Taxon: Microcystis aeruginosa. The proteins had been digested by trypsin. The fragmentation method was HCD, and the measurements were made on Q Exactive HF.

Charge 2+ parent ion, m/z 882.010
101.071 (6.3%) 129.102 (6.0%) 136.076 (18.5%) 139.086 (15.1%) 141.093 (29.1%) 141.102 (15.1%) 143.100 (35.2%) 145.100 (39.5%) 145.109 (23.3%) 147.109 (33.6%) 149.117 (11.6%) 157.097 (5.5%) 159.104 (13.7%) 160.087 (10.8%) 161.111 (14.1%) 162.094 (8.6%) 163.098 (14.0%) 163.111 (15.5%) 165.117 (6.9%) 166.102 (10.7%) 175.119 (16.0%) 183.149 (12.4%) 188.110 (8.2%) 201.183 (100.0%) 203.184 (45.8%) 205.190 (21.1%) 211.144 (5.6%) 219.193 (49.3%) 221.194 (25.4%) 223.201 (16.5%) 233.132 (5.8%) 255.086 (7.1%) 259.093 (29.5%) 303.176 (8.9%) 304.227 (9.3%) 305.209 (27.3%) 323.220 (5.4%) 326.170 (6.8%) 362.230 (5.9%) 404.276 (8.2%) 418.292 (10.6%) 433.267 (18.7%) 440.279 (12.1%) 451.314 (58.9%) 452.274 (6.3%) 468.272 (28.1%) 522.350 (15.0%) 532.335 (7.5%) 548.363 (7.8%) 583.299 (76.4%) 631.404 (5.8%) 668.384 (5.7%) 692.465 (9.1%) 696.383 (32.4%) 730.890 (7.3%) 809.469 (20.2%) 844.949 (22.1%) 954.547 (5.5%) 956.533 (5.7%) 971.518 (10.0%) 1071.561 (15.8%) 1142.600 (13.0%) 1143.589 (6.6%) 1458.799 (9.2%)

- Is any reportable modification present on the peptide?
  Yes. The peptide carries the following: an iTRAQ 8-plex tag on the N-terminus and an iTRAQ 8-plex tag on K10.

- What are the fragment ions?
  {"451.314": "y(1) +K(itraq8)", "522.350": "y(2) +A", "692.465": "y(4) +AV", "954.547": "y(6) +FD", "468.272": "b(1) +(itraq8)-Y", "583.299": "b(2) +D", "696.383": "b(3) +I", "809.469": "b(4) +I", "956.533": "b(5) +F", "1071.561": "b(6) +D", "1142.600": "b(7) +A", "440.279": "a(1)", "668.384": "a(3)", "136.076": "imm(Y)", "305.209": "intact tag"}

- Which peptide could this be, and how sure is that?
  (itraq8)-YDIIFDAVAK(itraq8)
Conf.: 99%
Close rivals: -